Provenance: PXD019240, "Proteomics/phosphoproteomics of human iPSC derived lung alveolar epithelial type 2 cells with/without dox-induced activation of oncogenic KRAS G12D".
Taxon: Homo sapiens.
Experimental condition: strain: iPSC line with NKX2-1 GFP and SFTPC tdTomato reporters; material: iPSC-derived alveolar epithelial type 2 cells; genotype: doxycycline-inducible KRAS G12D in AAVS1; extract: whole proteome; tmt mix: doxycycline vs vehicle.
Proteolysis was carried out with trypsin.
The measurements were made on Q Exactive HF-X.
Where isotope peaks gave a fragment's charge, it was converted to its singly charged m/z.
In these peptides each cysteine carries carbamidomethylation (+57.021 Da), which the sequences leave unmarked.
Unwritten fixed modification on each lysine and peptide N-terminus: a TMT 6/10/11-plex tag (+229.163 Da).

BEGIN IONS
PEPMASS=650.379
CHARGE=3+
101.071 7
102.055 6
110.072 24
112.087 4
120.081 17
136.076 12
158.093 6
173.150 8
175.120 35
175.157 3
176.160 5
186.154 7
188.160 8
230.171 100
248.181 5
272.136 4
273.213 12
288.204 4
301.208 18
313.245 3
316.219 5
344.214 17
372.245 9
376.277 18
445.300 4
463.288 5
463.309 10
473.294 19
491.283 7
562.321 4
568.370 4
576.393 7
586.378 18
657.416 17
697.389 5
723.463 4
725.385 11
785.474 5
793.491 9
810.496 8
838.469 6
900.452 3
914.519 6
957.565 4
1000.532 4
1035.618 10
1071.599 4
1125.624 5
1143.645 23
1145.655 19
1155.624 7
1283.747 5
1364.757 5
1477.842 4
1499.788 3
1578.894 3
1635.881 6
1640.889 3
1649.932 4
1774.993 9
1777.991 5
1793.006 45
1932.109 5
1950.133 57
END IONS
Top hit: AATLAQELEKFNR (0.99)
Modified residues: only the fixed ones
Formula: C81[13C]8H147N21[15N]2O25
Monoisotopic mass: 1948.1148 Da
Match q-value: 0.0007
Organism: Homo sapiens
Residues the ladder does not order: L8-E9, K10-N12
Assignments: 230.171 cleaved tag; 175.120 y1; 473.294 b3; 586.378 b4; 301.208 b1; 120.081 F immonium; 657.416 b5; 273.213 a1; 1035.618 y6; 793.491 y4; 372.245 b2; 101.071 Q immonium; 102.055 E immonium; 158.093 y1-NH3; 914.519 b7; 785.474 b6; 112.087 R-NH3 immonium; 445.300 a3; 568.370 b4-H2O; 272.136 y2-NH3